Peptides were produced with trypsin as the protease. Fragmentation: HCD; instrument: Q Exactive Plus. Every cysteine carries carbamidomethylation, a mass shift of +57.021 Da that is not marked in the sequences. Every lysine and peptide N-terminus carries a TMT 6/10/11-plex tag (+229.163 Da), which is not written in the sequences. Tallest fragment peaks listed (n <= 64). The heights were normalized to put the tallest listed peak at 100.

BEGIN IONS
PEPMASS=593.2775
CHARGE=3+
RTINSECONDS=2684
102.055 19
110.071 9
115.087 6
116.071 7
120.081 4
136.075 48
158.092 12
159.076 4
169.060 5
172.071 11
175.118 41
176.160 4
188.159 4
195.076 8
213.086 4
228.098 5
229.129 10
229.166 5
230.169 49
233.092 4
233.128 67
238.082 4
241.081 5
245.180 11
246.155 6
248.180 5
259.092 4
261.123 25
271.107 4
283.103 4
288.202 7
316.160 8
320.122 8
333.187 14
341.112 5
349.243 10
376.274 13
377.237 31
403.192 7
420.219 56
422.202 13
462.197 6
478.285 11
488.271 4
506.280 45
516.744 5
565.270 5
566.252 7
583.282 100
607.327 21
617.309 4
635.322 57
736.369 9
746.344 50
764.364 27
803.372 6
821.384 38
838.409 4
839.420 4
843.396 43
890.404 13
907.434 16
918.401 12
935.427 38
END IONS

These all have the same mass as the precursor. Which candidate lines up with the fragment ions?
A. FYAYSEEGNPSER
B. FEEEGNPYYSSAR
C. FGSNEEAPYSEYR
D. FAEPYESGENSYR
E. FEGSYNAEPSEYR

B, peptide FEEEGNPYYSSAR.

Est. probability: 0.99
Interpreted peaks: {"y1": 175.12, "y2": 246.16, "y3": 333.19, "y4": 420.22, "y5": 583.28, "y6": 746.34, "y7": 843.40, "y7²⁺": 422.20, "b1": 377.24, "b2": 506.28, "b3": 635.32, "b4": 764.36, "b5": 821.38, "b6": 935.43, "y1-NH3": 158.09, "y2-NH3": 229.13, "y3-NH3": 316.16, "y4-NH3": 403.19, "y5-H2O": 565.27, "y5-NH3": 566.25, "b2-H2O": 488.27, "b3-H2O": 617.31, "b5-H2O": 803.37, "b6-NH3": 918.40, "a1": 349.24, "a2": 478.29, "a3": 607.33, "a4": 736.37, "a6": 907.43, "int SA": 159.08, "int GN": 172.07, "int PY-CO": 233.13, "int EE-H2O": 241.08, "int EE": 259.09, "int PY": 261.12, "imm(E)": 102.06, "imm(F)": 120.08, "imm(Y)": 136.08, "cleaved tag": 230.17}